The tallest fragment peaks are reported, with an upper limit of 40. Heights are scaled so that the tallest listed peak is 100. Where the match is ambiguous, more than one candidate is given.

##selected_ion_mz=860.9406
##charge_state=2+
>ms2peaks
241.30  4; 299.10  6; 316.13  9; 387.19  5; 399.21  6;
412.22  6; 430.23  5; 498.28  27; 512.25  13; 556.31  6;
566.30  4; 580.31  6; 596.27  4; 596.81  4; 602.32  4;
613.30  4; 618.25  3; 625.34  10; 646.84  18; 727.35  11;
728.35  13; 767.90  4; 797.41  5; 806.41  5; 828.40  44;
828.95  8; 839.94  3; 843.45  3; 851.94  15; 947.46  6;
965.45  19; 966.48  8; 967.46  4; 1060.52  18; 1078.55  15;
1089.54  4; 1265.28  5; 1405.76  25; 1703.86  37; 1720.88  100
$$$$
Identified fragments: [(399.21, "y3 +HSR"), (498.28, "y4 +V"), (613.30, "y5 +D"), (727.35, "y6 +N"), (828.40, "y7 +T"), (965.45, "y8 +H"), (1078.55, "y9 +L"), (646.84, "y11(2+) +TI"), (1405.76, "y12 +L"), (767.90, "y13(2+) +E"), (316.13, "b2 +WE"), (596.27, "y5-NH3"), (947.46, "y8-H2O"), (1060.52, "y9-H2O"), (512.25, "b4-H2O"), (625.34, "b5-H2O"), (851.94, "precursor-H2O(2+)"), (1720.88, "precursor")]
Possible peptides:
#1 WELTILHTNDVHSR (prob. 99%)
Monoisotopic mass: 1719.8693 Da
Precursor mass error: -1.5 ppm
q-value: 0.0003
Neutral mass: 1719.867 Da
Specificity: one end was not made by the enzyme
Order not shown by the fragments: T4-I5, H12-R14

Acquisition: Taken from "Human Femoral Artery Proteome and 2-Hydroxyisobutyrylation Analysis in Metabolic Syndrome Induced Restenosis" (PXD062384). Sample source (organism): Homo sapiens. The digest was prepared with trypsin. The instrument was timsTOF Pro. Where isotope peaks gave a fragment's charge, it was converted to its singly charged m/z.